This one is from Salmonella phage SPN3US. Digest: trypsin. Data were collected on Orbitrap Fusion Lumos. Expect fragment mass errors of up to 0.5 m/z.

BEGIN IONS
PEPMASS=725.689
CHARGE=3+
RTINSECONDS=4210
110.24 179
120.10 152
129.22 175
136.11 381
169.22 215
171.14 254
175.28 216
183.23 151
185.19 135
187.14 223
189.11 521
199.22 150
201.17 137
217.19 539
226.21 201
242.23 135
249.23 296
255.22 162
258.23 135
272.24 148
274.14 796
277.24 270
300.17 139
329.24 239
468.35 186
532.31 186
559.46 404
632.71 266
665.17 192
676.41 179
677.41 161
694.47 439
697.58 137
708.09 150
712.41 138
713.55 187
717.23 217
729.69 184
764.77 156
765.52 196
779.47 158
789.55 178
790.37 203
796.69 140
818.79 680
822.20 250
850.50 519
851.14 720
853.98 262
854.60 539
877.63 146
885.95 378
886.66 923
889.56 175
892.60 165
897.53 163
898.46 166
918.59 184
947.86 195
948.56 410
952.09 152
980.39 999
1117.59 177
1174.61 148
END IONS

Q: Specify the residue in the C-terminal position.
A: R (arginine).

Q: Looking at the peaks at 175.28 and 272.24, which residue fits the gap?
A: A residue mass of 97.05, that of proline (P), matches the observed gap of 96.96.

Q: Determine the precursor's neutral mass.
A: The m/z less the proton mass (1.00728), all multiplied by 3, is 2174.045 Da.

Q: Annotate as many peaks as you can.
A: 175.28 -> y1; 189.11 -> a2; 199.22 -> b2-H2O; 217.19 -> b2; 255.22 -> y2-NH3; 272.24 -> y2; 274.14 -> b3; 532.31 -> y4; 665.17 -> y11(2+); 729.69 -> y12(2+); 822.20 -> y14(2+); 850.50 -> y15(2+); 885.95 -> y16(2+); 918.59 -> b10; 980.39 -> y18(2+)

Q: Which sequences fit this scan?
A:
#1 SEGMAGNAEAVILREDM(ox)LPR	0.99